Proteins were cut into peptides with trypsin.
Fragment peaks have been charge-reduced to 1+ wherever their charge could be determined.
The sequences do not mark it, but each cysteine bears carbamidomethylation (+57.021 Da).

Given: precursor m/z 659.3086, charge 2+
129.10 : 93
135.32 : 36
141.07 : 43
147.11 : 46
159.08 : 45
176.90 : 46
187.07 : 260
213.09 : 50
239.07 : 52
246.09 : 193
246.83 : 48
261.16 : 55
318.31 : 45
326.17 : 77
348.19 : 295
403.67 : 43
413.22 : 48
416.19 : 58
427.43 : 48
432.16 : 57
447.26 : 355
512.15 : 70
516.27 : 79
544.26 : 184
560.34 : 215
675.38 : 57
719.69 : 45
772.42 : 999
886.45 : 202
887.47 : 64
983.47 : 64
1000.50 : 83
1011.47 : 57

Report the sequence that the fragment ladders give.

The precursor at m/z 659.3086, charge 2+, has a neutral mass of 1316.603 Da.

y ions read from the C-terminal end; the starting point is water plus a proton (19.018):
y1 147.11: +128.09 = K
y2 261.16: +114.05 = N
y3 348.19: +87.03 = S
y4 447.26: +99.07 = V
y5 560.34: +113.08 = L/I
y6 675.38: +115.04 = D
y7 772.42: +97.04 = P
y8 886.45: +114.03 = N
y9 1000.50: +114.05 = N
Last y ion to MH+: 317.11 = a gap, perhaps M + W

b series | from N-terminus | start H+ (1.007):
b? 187.07: +186.06 = a gap, perhaps W, or A + D, or E + G
b? 432.16: +245.09 = a gap, perhaps M + N

The complement of y 1000.50 lies 131.05 from b 187.07: M

From these steps alone: <186.06>MNNPDLVSNK. Read L as L or I.

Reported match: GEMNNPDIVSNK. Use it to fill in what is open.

The gap of 186.06 is GE, calculated 186.064.
Calculated mass 1316.603 Da; observed 1316.603 Da.

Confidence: 99%
Labelled peaks: 129.10: y1-H2O | 147.11: y1 | 159.08: a2 | 187.07: b2 | 213.09: int. PD | 246.09: int. MN | 261.16: y2 | 326.17: int. PDI | 348.19: y3 | 432.16: b4 | 447.26: y4 | 560.34: y5 | 675.38: y6 | 772.42: y7 | 886.45: y8 | 983.47: y9-NH3 | 1000.50: y9